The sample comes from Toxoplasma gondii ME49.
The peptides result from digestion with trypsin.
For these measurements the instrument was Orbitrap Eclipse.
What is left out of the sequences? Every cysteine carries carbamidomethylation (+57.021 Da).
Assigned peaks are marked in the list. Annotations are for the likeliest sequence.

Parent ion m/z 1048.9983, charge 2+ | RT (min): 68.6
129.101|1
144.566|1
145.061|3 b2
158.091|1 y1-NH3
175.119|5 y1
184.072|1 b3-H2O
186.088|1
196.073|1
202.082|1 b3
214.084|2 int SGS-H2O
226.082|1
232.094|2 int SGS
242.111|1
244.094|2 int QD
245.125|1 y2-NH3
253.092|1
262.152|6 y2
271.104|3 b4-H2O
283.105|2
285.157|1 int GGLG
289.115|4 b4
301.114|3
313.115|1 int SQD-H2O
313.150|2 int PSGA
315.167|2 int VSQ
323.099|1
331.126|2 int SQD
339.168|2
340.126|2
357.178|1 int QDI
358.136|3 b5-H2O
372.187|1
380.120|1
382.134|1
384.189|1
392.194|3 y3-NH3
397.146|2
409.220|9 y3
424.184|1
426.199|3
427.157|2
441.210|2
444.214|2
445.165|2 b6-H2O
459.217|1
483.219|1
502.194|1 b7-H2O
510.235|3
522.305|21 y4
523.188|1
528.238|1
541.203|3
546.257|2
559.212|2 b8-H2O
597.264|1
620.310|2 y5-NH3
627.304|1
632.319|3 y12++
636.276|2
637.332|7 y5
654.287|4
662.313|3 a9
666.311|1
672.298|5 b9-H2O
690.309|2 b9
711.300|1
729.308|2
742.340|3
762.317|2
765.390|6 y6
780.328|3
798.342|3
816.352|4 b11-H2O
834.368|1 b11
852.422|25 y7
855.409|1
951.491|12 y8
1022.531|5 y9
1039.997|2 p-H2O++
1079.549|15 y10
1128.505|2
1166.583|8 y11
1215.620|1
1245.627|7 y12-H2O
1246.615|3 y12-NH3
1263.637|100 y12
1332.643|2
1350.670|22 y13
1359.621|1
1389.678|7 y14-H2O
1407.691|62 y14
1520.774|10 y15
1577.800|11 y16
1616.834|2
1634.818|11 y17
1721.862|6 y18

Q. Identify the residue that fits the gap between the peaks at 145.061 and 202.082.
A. The distance between the peaks is 57.021, which fits the residue mass of glycine (G), 57.021.

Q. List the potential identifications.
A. GSGSSSGGLGSPSGAVSQDIFSR
Reliability: 0.99
Runners-up: none in contention

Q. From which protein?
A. AP2 domain transcription factor AP2VIII-7 (AP2VIII7, S8F0Y8), residues 488 to 510.

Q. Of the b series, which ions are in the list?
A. b2, b3, b4, b9 and b11.

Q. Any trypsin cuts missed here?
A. None.